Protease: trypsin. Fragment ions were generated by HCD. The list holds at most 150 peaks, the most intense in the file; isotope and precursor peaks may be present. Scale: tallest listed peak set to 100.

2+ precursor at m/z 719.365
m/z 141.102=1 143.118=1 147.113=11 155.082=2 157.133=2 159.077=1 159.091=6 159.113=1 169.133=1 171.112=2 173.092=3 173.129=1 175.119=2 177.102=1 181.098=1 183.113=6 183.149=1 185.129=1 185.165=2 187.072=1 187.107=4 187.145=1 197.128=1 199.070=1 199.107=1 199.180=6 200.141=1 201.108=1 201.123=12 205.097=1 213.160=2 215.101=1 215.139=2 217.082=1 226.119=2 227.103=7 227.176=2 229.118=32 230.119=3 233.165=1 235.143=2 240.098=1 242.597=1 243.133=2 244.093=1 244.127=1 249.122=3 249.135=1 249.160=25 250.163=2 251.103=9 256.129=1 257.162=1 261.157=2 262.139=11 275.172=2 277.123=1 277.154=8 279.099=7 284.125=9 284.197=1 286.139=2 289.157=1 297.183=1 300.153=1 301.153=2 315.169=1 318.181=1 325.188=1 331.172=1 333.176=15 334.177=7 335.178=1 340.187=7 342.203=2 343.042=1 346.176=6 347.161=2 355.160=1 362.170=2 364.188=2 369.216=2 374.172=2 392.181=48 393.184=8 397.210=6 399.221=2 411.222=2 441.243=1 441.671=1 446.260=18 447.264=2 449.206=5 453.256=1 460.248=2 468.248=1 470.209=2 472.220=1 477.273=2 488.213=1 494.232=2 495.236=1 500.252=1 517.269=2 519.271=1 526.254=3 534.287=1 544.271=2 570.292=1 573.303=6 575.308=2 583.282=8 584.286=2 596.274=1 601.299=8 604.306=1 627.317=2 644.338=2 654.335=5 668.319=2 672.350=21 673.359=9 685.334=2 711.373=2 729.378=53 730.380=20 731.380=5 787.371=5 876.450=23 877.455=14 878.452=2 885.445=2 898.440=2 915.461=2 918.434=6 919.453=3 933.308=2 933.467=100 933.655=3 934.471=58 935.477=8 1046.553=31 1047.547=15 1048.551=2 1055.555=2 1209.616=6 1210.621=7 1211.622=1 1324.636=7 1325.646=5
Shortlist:
- LDYLGFGPELADK (99%)
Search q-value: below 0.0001
Protein: Peptide ABC transporter (B9G79_09225, A0A1Z3N8J5)
Observed mass: 1436.715 Da
Ion assignments: int. LG-CO 143.118, y1 147.113, int. GP 155.082, int. LA-CO 157.133, int. AD-CO 159.077, int. LG 171.112, int. GF-CO 177.102, int. LA 185.129, int. AD 187.072, int. PE-CO 199.107, a2 201.123, int. GF 205.097, int. EL-CO 215.139, int. PE 227.103, b2 229.118, b2+i 230.119, int. EL 243.133, y2-H2O 244.127, int. YL-CO 249.160, int. YL-CO+i 250.163, int. DY-CO 251.103, y2 262.139, int. YL 277.154, int. DY 279.099, int. GPE 284.125, int. LAD 300.153, y3-H2O 315.169, int. LGF 318.181, y3 333.176, int. YLG 334.177, int. YLG+i 335.178, int. PEL 340.187, a3 364.188, b3-H2O 374.172, b3 392.181, b3+i 393.184, int. GPEL 397.210, int. PELA 411.222, y4 446.260, y4+i 447.264, int. DYLG 449.206, int. PELAD 526.254, b5-H2O 544.271, y5 575.308, y6 672.350, y6+i 673.359, y7-H2O 711.373, y7 729.378, y7+i 730.380, y7+2i 731.380, y8 876.450, y8+i 877.455, y8+2i 878.452, y9-H2O 915.461, y9 933.467, y9+i 934.471, y9+2i 935.477, y10 1046.553, y11 1209.616, y11+i 1210.621, y11+2i 1211.622, y12 1324.636, y12+i 1325.646